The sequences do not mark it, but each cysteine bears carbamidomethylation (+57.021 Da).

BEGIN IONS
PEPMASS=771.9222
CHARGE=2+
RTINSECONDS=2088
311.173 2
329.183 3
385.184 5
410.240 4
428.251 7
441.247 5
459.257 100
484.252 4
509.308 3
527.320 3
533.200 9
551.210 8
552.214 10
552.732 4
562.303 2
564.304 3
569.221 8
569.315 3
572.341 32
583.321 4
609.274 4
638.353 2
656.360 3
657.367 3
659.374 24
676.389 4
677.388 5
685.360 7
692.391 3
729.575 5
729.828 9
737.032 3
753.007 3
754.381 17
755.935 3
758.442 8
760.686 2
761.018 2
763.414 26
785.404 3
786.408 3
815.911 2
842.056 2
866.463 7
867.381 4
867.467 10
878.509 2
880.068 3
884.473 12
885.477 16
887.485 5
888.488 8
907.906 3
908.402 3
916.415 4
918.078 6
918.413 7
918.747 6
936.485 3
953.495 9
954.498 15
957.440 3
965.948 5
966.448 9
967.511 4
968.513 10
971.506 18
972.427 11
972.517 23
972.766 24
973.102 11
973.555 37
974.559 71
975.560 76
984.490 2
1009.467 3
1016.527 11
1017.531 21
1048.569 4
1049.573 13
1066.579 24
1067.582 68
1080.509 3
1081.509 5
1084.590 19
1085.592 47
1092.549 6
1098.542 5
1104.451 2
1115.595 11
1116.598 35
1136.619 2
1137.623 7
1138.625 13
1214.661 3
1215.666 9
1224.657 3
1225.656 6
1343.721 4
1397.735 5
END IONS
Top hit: SLGAVVEEVSLPNTK [99%]
Modifications: none; Matched intensity: 31%; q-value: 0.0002; Precursor neutral mass: 1541.830 Da; Order not shown by the fragments: S1-A4, P12-K15
Peak labels:
311.173	b4-H2O+
329.183	b4+
410.240	b5-H2O+
428.251	b5+
441.247	y4-H2O+
459.257	y4+
509.308	b6-H2O+
527.320	b6+
572.341	y5+
638.353	b7-H2O+
656.360	b7+
659.374	y6+
758.442	y7+
763.414	parent-NH3++
785.404	b8+
866.463	b9-H2O+
884.473	b9+
887.485	y8+
953.495	b10-H2O+
971.506	b10+
1016.527	y9+
1066.579	b11-H2O+
1084.590	b11+
1115.595	y10+
1214.661	y11+

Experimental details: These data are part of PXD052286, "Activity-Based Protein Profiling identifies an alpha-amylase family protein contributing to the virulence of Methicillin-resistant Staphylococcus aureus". Sample organism: Staphylococcus aureus. Proteolytic enzyme: trypsin. Instrument: LTQ Orbitrap; fragmentation: CID.